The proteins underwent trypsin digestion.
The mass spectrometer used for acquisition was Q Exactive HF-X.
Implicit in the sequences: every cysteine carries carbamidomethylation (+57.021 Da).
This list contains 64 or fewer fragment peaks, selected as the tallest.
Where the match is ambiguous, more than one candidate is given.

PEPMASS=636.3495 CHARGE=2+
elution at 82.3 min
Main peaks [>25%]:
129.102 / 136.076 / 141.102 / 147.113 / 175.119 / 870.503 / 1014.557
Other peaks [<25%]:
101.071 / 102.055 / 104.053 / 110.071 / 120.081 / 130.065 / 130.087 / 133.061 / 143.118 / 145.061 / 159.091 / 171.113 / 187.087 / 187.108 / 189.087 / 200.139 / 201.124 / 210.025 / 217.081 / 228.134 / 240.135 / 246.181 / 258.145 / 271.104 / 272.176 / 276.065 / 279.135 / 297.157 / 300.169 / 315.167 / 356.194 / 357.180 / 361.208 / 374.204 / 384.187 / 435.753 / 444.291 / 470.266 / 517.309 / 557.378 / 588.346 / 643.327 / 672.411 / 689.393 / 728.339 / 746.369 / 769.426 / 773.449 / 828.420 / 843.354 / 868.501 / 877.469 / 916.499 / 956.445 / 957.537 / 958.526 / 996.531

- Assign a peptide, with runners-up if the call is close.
  SGLGSPTDIAVVR
Est. probability: 99%
Could also be: none

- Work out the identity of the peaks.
  y1	175.119
y4	444.291
y5	557.378
y6	672.411
y7	773.449
y8	870.503
y8(2+)	435.753
y9	957.537
y10	1014.557
b2	145.061
b3	258.145
b4	315.167
y9-H2O(2+)	470.266
b3-H2O	240.135
b4-H2O	297.157
b5-H2O	384.187
GLG internal	228.134

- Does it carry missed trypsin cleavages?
  There are none.

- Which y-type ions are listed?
  y1, y4, y5, y6, y7, y8, y9 and y10.

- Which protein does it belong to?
  Cilia- and flagella-associated protein 206 (DPMN_068052, A0A9D3Z1G8, Dreissena polymorpha), residues 142 to 154.

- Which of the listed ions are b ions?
  b2, b3 and b4.